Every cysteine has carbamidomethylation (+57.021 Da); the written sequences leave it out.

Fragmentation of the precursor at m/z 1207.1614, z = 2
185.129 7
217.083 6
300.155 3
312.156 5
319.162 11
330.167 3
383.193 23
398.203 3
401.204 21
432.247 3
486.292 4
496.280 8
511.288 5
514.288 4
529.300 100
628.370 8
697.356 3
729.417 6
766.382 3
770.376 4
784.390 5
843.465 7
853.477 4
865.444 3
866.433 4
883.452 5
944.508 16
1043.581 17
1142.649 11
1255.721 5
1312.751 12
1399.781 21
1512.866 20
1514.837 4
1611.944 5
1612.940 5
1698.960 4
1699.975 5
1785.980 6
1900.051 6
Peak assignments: b2 = 185.13; int(DT) = 217.08; b3 = 300.16; int(IDT-18) = 312.16; y3 = 319.16; int(IDT) = 330.17; b4-18 = 383.19; b4 = 401.20; y4 = 432.25; a5 = 486.29; b5-18 = 496.28; y5-18 = 511.29; b5 = 514.29; y5 = 529.30; y6 = 628.37; b7-18 = 697.36; y7 = 729.42; b8-18 = 784.39; y8 = 843.47; b9-18 = 883.45; y9 = 944.51; y10 = 1043.58; y11 = 1142.65; y12 = 1255.72; y13 = 1312.75; y14 = 1399.78; y15 = 1512.87; y16 = 1611.94; y16 M+1 = 1612.94; y17 = 1698.96; y17 M+1 = 1699.98; b18 = 1785.98; y19 = 1900.05
Putative peptide: AIDTINSSVLSGLVVTNTVPLGDK 99%
Chemical formula: C105H181N27O37; Calculated monoisotopic mass: 2412.3112 Da; Matched intensity: 94%; Protein match: ribose-phosphate diphosphokinase (FUG_LOCUS89529, A0A2H3GYN4); Position in protein: 262-285

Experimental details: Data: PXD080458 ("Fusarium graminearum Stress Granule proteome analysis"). Organism of origin: Fusarium graminearum. Sample details: extract: stress granule-enriched fraction. Peptides were produced with trypsin as the protease. The experiment used Q Exactive as its mass spectrometer.